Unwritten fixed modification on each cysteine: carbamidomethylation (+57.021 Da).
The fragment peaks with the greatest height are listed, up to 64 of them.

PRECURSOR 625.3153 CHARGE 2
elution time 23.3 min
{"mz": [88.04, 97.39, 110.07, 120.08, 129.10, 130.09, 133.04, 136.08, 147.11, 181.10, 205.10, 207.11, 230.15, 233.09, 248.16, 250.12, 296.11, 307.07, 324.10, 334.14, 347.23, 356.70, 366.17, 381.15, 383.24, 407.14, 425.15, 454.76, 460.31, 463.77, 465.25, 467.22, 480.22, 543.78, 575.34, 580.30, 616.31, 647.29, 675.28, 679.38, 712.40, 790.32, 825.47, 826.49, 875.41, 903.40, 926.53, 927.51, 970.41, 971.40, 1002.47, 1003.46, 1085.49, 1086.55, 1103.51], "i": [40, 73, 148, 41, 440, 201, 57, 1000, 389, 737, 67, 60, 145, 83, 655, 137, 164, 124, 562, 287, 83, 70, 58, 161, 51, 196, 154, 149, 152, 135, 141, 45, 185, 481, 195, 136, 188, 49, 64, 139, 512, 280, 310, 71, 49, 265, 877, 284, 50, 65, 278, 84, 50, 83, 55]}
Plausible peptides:
1. YCTLHDIVTK, very high
Mods: only the fixed ones | Molecular formula: C55H88N14O17S | Theoretical neutral mass: 1248.6173 Da | Share of listed intensity explained: 74% | Backbone bonds with an ion: 9 of 9 | Source protein: Proteasome activator complex subunit 3 (NEZAVI_LOCUS7365, A0A9P0H8W6) | Taxon: Nezara viridula | Measured neutral mass: 1248.616 Da
Peak labels: 136.08 [Imm-Y], 926.53 [y8], 248.16 [y2], 324.10 [b2], 712.40 [y6], 543.78 [y9++], 129.10 [y1-H2O], 147.11 [y1], 825.47 [y7], 790.32 [b6], 1002.47 [b8], 903.40 [b7], 130.09 [y1-NH3], 407.14 [b3-H2O], 575.34 [y5], 616.31 [parent-H2O++], 296.11 [a2], 425.15 [b3], 460.31 [y4], 454.76 [y8-H2O++], 110.07 [Imm-H], 230.15 [y2-H2O], 465.25 [internal HDIV], 463.77 [y8++], 1086.55 [y9], 347.23 [y3], 356.70 [y6++], 366.17 [internal LHD], 133.04 [Imm-C(cam)], 1103.51 [b9], 1085.49 [b9-H2O], 875.41 [a7], 467.22 [internal TLHD], 88.04 [Imm-D]

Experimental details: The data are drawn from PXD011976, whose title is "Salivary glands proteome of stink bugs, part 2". Taxon: Nezara viridula. Conditions of this sample: material: salivary glands; sex and stage: mature female; extract: soluble protein extract, trypsin digest. Protein digestion was performed with trypsin. Data were collected on Q Exactive Plus.